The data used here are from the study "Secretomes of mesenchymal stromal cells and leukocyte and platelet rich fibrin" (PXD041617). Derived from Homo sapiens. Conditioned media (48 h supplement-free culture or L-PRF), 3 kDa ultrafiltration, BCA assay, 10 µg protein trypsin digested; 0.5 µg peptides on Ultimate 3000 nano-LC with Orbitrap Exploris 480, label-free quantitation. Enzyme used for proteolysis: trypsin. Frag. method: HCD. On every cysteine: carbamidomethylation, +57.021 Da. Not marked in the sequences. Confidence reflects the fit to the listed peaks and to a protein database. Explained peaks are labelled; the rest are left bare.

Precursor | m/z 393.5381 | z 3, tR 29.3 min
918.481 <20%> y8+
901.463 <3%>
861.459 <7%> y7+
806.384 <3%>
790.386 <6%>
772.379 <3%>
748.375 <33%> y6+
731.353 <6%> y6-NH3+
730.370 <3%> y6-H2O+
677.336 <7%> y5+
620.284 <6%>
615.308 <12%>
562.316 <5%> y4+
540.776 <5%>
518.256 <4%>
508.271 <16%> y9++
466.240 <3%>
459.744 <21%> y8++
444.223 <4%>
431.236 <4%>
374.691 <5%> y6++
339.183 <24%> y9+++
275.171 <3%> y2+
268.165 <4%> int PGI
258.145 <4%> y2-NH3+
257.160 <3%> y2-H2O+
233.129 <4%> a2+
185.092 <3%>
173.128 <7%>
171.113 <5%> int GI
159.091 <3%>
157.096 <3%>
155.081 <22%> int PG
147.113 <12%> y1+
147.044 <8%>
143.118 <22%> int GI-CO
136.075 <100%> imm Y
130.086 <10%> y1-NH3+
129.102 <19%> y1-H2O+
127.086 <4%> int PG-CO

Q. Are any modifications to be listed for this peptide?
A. No, none.

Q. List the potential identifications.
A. YPGIADRMQK (0.99)